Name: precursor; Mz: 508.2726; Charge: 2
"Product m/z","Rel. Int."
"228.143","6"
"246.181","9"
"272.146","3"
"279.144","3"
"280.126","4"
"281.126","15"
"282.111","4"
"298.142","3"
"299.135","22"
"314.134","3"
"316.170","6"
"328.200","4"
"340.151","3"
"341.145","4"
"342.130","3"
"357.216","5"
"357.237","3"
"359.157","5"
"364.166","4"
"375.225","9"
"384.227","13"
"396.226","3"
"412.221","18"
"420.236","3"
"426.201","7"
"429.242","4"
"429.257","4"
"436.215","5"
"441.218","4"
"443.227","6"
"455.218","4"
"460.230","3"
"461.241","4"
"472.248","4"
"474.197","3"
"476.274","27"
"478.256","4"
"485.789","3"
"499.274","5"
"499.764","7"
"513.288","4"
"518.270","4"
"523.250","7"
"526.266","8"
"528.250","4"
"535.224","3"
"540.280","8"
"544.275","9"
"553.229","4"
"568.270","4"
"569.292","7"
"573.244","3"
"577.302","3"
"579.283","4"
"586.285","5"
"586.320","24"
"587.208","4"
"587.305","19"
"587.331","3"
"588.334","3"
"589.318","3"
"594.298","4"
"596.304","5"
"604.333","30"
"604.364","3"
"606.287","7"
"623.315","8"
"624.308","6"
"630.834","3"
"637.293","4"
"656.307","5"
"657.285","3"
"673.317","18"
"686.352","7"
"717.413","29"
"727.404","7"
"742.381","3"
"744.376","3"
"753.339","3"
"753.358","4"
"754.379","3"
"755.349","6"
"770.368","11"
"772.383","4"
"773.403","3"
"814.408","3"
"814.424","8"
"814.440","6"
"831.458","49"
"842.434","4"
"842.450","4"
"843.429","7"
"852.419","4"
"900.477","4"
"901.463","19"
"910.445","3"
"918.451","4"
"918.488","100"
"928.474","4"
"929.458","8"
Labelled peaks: 246.181 is y2 +VK, 375.225 is y3 +E, 476.274 is y4 +T, 604.333 is y5 +Q, 717.413 is y6 +L, 831.458 is y7 +N, 918.488 is y8 +S, 299.135 is b3 +PSN, 412.221 is b4 +L, 540.280 is b5 +Q, 770.368 is b7 +TE, 357.216 is y3-H2O, 586.320 is y5-H2O, 587.305 is y5-NH3, 814.424 is y7-NH3, 900.477 is y8-H2O, 901.463 is y8-NH3, 281.126 is b3-H2O, 282.111 is b3-NH3, 523.250 is b5-NH3, 623.315 is b6-H2O, 753.339 is b7-NH3, 852.419 is b8-NH3, 384.227 is a4, 499.274 is precursor-H2O^2+, 499.764 is precursor-NH3^2+, 341.145 is QTE-H2O internal, 359.157 is QTE internal, 443.227 is SNLQ internal
Candidates:
  PSNLQTEVK, probability 99%
Precursor mass error: -3.9 ppm; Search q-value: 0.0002; Precursor neutral mass: 1014.531 Da; Order not fixed by the main ion series: V8-K9

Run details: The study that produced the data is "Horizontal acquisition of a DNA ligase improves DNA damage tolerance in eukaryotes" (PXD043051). Sampled organism(s): Adineta vaga. Sample details: material: whole animal soluble protein extract. Digestion enzyme: trypsin. The mass spectrometer was timsTOF Pro.